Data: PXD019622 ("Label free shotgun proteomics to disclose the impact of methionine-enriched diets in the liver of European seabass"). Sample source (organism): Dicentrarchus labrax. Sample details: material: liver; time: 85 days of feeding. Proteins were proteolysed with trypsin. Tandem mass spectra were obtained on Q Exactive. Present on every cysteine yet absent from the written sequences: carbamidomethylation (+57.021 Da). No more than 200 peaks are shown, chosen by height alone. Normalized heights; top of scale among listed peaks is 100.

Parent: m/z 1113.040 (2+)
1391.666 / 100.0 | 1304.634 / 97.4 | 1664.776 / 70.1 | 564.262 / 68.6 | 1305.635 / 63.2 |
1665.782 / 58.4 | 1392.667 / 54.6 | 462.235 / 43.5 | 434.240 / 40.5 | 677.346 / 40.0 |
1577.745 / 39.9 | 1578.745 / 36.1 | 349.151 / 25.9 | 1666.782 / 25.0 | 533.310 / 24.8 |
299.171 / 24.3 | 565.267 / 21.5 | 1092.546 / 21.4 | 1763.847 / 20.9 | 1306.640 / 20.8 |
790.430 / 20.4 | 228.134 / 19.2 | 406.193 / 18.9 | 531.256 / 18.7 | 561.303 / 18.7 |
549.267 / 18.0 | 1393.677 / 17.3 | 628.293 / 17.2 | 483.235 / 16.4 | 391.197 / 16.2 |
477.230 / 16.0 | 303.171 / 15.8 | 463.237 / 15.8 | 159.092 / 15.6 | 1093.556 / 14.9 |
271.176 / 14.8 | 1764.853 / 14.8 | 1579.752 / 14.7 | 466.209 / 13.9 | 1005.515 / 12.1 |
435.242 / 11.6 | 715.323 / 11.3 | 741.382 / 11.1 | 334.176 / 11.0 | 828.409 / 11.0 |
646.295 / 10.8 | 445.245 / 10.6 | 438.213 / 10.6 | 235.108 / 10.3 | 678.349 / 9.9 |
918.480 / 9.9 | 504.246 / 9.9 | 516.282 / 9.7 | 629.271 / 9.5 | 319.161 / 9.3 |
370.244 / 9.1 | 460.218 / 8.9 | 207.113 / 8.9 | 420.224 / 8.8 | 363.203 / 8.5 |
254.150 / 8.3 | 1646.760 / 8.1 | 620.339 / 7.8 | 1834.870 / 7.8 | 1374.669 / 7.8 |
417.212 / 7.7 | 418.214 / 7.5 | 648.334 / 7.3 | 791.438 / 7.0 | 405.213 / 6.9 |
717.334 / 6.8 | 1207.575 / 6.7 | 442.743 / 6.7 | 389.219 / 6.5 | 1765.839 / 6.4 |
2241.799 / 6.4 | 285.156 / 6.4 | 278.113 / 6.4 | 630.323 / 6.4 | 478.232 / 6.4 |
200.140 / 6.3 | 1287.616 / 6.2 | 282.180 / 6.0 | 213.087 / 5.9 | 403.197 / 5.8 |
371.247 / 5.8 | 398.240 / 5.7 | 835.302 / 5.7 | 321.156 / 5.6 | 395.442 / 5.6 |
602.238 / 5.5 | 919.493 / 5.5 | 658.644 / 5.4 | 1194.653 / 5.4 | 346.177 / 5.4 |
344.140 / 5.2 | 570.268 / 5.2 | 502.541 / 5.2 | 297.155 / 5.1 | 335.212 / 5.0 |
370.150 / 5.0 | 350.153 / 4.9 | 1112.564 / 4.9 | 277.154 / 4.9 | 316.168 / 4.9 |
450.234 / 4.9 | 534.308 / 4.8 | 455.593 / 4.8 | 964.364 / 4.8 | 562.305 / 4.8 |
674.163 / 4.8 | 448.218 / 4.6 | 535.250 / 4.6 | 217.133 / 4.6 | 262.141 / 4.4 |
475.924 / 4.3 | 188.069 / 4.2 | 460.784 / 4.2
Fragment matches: y2 = 262.141; y3 = 319.161; y4 = 406.193; y5 = 477.230; y6 = 564.262; y7 = 677.346; y8 = 790.430; y9 = 918.480; y10 = 1005.515; y11 = 1092.546; y12 = 1207.575; y13 = 1304.634; y14 = 1391.666; y15 = 1577.745; y16 = 1664.776; y17 = 1763.847; y18 = 1834.870; b3 = 228.134; b4 = 391.197; b5 = 462.235; b6 = 561.303; b7 = 648.334; y13-NH3 = 1287.616; y16-H2O = 1646.760; b7-H2O = 630.323; a3 = 200.140; a4 = 363.203; a5 = 434.240; a6 = 533.310; a7 = 620.339; int(YA-CO) = 207.113; int(PD) = 213.087; int(YA) = 235.108; int(IY) = 277.154; int(GIY) = 334.176; int(GIYA) = 405.213; int(VSWS) = 460.218; int(PDSSQL) = 628.293; imm. W = 159.092; a5 iso1 = 435.242; b5 iso1 = 463.237; y5 iso1 = 478.232; a6 iso1 = 534.308; b6 iso1 = 562.305; y6 iso1 = 565.267; y7 iso1 = 678.349; y8 iso1 = 791.438; y11 iso1 = 1093.556; y13 iso1 = 1305.635; y13 iso2 = 1306.640; y14 iso1 = 1392.667; y14 iso2 = 1393.677; y15 iso1 = 1578.745; y15 iso2 = 1579.752; y16 iso1 = 1665.782; y16 iso2 = 1666.782; y17 iso1 = 1764.853
Proposed sequence: GGIYAVSWSPDSSQLISASGDK
Reliability: 99%
Formula: C97H149N25O35
Calculated monoisotopic mass: 2224.0648 Da
Explained intensity: 72%
Bonds covered: 18 of 21
Observed mass: 2224.065 Da
Stretches of unproven order: G1-I3, D21-K22